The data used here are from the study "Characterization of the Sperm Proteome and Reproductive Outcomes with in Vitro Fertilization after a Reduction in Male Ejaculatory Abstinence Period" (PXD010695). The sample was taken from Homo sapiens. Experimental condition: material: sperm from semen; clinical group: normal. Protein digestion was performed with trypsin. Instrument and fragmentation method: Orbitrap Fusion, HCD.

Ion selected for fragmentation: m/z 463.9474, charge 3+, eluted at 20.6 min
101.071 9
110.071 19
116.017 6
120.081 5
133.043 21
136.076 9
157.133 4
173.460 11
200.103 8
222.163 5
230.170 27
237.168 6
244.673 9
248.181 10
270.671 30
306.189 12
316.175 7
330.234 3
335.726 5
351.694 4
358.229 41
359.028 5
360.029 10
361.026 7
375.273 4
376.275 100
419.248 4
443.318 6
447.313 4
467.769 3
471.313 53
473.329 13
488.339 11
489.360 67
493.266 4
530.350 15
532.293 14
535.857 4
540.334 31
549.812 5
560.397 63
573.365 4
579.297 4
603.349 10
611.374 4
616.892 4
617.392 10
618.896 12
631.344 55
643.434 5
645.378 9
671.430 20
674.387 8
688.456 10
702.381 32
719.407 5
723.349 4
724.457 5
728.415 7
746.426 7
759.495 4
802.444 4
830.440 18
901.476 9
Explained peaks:
y1	376.275
y2	489.360
y3	560.397
b3	631.344
b2	471.313
b1	358.229
b4	702.381
cleaved tag	230.170
Imm-C(cam)	133.043
y4-NH3	671.430
b5	830.440
y4	688.456
a3	603.349
b6	901.476
Imm-Q	101.071
a4	674.387
int AQ	200.103
a2	443.318
y5	759.495
a5	802.444
a1	330.234
Top candidate: [TMT6plex]-QLC[Carbamidomethyl]AQALK[TMT6plex] - 99%
Modified residues: a TMT 6/10/11-plex tag on the N-terminus, carbamidomethylation on C3 and a TMT 6/10/11-plex tag on K8; Calculated mass: 1388.8216 Da; Error: -0.8 ppm; Cleavages seen: 7 of 7; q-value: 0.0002; Protein match: Mitochondrial enolase superfamily member 1 (ENOSF1, Q7L5Y1); Residues: 206-213; Precursor neutral mass: 1388.820 Da; Order taken from the database: none